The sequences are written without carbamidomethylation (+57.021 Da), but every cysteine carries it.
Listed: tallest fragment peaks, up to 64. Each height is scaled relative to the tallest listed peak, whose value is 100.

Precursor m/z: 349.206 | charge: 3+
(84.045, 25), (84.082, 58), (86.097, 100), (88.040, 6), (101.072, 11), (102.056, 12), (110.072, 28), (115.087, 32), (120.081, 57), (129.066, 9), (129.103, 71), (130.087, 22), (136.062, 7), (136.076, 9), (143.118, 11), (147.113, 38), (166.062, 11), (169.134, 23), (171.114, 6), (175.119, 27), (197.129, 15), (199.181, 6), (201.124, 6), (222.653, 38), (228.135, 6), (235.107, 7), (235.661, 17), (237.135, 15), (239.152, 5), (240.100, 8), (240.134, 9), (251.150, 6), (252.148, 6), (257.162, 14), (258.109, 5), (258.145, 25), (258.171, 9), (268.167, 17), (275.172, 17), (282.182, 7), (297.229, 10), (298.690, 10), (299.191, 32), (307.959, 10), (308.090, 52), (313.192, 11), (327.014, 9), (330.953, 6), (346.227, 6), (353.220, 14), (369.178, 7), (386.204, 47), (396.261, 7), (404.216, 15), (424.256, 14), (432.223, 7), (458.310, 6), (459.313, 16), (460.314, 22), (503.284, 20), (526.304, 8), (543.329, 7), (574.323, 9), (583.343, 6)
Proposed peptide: FKPVAVEQK (prob. 99%)
Modifications: none; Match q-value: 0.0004; From protein: Spindle and kinetochore-associated protein 2 (SKA2, Q8WVK7); Order not fixed by the main ion series: F1-V4
What each peak is:
(84.045, 25) (E-H2O immonium), (84.082, 58) (K-NH3 immonium), (86.097, 100) (n/a), (88.040, 6) (n/a), (101.072, 11) (Q immonium), (102.056, 12) (E immonium), (110.072, 28) (n/a), (115.087, 32) (n/a), (120.081, 57) (F immonium), (129.066, 9) (n/a), (129.103, 71) (y1-H2O), (130.087, 22) (y1-NH3), (136.062, 7) (n/a), (136.076, 9) (n/a), (143.118, 11) (n/a), (147.113, 38) (y1), (166.062, 11) (n/a), (169.134, 23) (n/a), (171.114, 6) (n/a), (175.119, 27) (n/a), (197.129, 15) (n/a), (199.181, 6) (n/a), (201.124, 6) (n/a), (222.653, 38) (n/a), (228.135, 6) (b4-NH3 2+), (235.107, 7) (n/a), (235.661, 17) (n/a), (237.135, 15) (n/a), (239.152, 5) (n/a), (240.100, 8) (n/a), (240.134, 9) (n/a), (251.150, 6) (n/a), (252.148, 6) (y4 2+), (257.162, 14) (y2-H2O), (258.109, 5) (n/a), (258.145, 25) (y2-NH3), (258.171, 9) (n/a), (268.167, 17) (int. PVA), (275.172, 17) (y2), (282.182, 7) (n/a), (297.229, 10) (n/a), (298.690, 10) (n/a), (299.191, 32) (n/a), (307.959, 10) (n/a), (308.090, 52) (n/a), (313.192, 11) (b6-NH3 2+), (327.014, 9) (n/a), (330.953, 6) (n/a), (346.227, 6) (n/a), (353.220, 14) (n/a), (369.178, 7) (n/a), (386.204, 47) (y3-H2O), (396.261, 7) (int. KPVA), (404.216, 15) (y3), (424.256, 14) (n/a), (432.223, 7) (n/a), (458.310, 6) (n/a), (459.313, 16) (n/a), (460.314, 22) (n/a), (503.284, 20) (y4), (526.304, 8) (b5-NH3), (543.329, 7) (b5), (574.323, 9) (y5), (583.343, 6) (n/a)

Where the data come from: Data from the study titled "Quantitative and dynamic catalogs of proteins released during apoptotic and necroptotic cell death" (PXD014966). Source organism: Homo sapiens. Sample conditions: time: 1 h; method: label-free. The protease here was trypsin. Note that fragmentation was by HCD.